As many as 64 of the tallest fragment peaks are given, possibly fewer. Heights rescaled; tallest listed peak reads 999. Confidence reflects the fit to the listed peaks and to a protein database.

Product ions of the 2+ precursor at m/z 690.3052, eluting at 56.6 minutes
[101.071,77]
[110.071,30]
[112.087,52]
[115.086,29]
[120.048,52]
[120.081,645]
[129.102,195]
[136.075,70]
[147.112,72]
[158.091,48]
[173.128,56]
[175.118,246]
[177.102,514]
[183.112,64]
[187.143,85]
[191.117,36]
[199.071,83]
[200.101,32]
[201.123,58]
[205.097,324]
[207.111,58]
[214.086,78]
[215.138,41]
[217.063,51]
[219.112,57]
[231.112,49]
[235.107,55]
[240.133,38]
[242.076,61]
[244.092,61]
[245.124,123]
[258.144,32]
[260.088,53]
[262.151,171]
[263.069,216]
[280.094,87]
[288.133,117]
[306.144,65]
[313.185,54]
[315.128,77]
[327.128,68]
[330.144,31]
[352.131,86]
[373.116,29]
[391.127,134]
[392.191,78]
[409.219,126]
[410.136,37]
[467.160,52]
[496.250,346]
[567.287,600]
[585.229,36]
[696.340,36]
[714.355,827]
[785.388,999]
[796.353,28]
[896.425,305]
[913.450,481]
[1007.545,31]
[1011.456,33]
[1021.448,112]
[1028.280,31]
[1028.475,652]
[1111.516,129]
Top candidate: GFM(ox)DQAFASFSR
P(correct): 0.99
Modified residues: oxidation on M3
Chemical formula: C61H86N16O19S
Calculated mass: 1378.5976 Da
Precursor error: -1.3 ppm
Explained intensity: 82%
Bonds covered: 10 of 11
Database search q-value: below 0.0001
From protein: Cytoplasmic filament protein A (HMPREF9195_01618, A0AA87TEN0)
Order not fixed by the main ion series: G1-F2
Assigned peaks: 101.071: imm. Q; 112.087: imm. R-NH3; 120.081: imm. F; 158.091: y1-NH3; 175.118: y1; 177.102: a2; 191.117: int. AF-CO; 200.101: int. QA; 205.097: b2; 207.111: int. SF-CO; 219.112: int. AF; 235.107: int. SF; 244.092: int. DQ; 245.124: y2-NH3; 262.151: y2; 263.069: int. M(ox)D; 288.133: b3-CH4SO; 306.144: int. FAS; 315.128: int. DQA; 352.131: b3; 391.127: int. M(ox)DQ; 392.191: y3-NH3; 409.219: y3; 410.136: int. FM(ox)D; 467.160: b4; 496.250: y4; 567.287: y5; 696.340: y6-H2O; 714.355: y6; 785.388: y7; 896.425: y8-NH3; 913.450: y8; 1011.456: y9-NH3; 1028.475: y9; 1111.516: y10-CH4SO

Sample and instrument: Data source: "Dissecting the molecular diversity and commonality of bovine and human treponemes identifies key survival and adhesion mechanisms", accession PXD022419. Experimental condition: material: cell pellet. The protein sample was treated with trypsin for digestion. The peptides were measured on Q Exactive.